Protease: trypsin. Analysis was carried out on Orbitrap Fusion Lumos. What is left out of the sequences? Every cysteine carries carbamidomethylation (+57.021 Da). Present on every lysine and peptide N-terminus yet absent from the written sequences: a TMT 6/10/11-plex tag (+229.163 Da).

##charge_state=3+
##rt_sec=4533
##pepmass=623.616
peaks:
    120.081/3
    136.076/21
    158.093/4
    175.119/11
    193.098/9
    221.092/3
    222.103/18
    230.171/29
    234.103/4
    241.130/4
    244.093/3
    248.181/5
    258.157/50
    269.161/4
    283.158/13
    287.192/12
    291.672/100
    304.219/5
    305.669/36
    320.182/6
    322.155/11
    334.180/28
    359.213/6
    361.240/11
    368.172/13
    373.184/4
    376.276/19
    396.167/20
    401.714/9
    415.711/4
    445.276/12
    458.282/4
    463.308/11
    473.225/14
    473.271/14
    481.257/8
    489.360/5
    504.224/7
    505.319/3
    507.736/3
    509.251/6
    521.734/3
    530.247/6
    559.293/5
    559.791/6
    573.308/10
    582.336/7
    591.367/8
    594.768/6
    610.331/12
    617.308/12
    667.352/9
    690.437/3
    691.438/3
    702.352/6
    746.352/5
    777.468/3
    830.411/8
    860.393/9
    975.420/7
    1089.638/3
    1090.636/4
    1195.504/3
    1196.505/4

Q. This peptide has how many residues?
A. It contains 13 residues.

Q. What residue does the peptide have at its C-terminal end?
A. R (arginine).

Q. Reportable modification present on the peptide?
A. Yes, oxidation on M12.

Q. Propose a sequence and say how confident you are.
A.
1. GWHGYDNELMDM(ox)R - 0.95
2. GWHGYDNELM(ox)DMR - 0.05
The fragments leave the site open.

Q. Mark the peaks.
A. 136.08 is immonium Y; 158.09 is y1-NH3; 175.12 is y1; 230.17 is cleaved tag; 258.16 is y2-CH4SO; 287.19 is b1; 305.67 is b3++; 322.16 is y2; 334.18 is b4++; 373.18 is y3-CH4SO; 415.71 is b5++; 445.28 is a2; 473.23 is b6++; 473.27 is b2; 504.22 is y4-CH4SO; 521.73 is b7-NH3++; 530.25 is b7++; 582.34 is a3; 594.77 is b8++; 610.33 is b3; 617.31 is y5-CH4SO; 667.35 is b4; 746.35 is y6-CH4SO; 830.41 is b5; 860.39 is y7-CH4SO; 975.42 is y8-CH4SO; 1195.50 is y10-CH4SO; 1196.51 is y10-CH4SO 13C
Apparently also in the isolation window: EVDEQM(ox)LSVQSK (3+, m/z 623.00): 376.28 is y1; 458.28 is b2; 463.31 is y2; 573.31 is b3; 591.37 is y3; 690.44 is y4; 702.35 is b4; 777.47 is y5